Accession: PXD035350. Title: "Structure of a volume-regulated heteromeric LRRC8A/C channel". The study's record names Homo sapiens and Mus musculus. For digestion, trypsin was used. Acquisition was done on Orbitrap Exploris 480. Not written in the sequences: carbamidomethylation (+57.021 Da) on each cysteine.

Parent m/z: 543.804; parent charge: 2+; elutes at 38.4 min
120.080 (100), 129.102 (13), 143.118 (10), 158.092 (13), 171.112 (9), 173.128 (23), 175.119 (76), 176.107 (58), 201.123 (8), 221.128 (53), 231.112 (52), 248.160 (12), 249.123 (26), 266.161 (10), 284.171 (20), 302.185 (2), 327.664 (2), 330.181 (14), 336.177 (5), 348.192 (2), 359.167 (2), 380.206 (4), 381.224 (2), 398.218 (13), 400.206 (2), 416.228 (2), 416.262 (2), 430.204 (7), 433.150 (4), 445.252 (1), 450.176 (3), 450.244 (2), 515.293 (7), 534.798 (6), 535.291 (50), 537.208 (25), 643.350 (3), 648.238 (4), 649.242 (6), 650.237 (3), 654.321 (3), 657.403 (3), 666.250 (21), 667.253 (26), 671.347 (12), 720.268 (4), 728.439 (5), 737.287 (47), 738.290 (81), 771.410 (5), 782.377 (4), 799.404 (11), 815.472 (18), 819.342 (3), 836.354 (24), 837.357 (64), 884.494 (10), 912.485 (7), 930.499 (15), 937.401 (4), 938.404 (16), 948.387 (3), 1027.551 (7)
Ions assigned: 175.119 y1 | 416.262 y3 | 657.403 y5 | 728.439 y6 | 815.472 y7 | 930.499 y8 | 359.167 b3 | 430.204 b4 | 671.347 b6 | 336.177 b6(2+) | 799.404 b7 | 400.206 b7(2+) | 912.485 b8 | 158.092 y1-17 | 654.321 b6-17 | 327.664 b6-17(2+) | 782.377 b7-17 | 643.350 a6 | 771.410 a7 | 884.494 a8 | 534.798 parent-18(2+) | 535.291 parent-17(2+)
ID: RDSALQQLR
Estimated confidence: almost certain
Elemental formula: C44H79N17O15
Matched intensity: 25%
Protein match: Centrosomal protein of 85 kDa (CEP85, Q6P2H3)
Protein's organism: Homo sapiens
Measured neutral mass: 1085.593 Da
Order not fixed by the main ion series: L5-Q6
Further peaks fit a co-eluting peptide: FTVAESCDR, charge 2, m/z 542.74; its peaks: 249.123 b2 | 348.192 b3 | 450.176 y3 | 537.208 y4 | 666.250 y5 | 737.287 y6 | 836.354 y7 | 937.401 y8